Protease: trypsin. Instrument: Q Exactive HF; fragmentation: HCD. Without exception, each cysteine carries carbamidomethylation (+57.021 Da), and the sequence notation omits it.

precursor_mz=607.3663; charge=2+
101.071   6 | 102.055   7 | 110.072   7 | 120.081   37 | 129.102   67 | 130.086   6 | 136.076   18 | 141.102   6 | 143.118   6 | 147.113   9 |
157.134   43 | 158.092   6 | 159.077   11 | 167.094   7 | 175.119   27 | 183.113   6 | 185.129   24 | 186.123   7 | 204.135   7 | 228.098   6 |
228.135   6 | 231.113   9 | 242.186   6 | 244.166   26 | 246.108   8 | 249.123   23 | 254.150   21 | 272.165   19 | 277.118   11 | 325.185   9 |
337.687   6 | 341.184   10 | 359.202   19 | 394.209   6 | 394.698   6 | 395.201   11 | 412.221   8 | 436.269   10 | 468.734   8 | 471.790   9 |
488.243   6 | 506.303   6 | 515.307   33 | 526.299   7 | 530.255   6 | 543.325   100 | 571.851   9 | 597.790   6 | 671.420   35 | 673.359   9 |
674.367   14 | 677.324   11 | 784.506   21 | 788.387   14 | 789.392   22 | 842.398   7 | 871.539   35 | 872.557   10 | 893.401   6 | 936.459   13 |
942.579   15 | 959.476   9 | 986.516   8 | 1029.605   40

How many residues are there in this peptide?
A total of 12 residues.

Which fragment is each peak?
175.119 → y1 +R
543.325 → y5
784.506 → y7 +LK
871.539 → y8 +S
436.269 → y8++
942.579 → y9 +A
471.790 → y9++
1029.605 → y10 +S
515.307 → y10++
571.851 → y11++ +L
185.129 → b2 +AL
272.165 → b3 +S
158.092 → y1-NH3
526.299 → y5-NH3
506.303 → y10-H2O++
254.150 → b3-H2O
325.185 → b4-H2O
412.221 → b5-H2O
157.134 → a2
244.166 → a3
159.077 → int. SA
228.098 → int. SAS-H2O
242.186 → int. LK
246.108 → int. SAS

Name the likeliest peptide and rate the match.
ALSASLKPGTIR
Confidence in the match: 0.99

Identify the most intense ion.
The ion y5 gives the peak at m/z 543.325; it corresponds to the last 5 residues (PGTIR), charge 1+.

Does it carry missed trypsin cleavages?
Missed cleavages: none.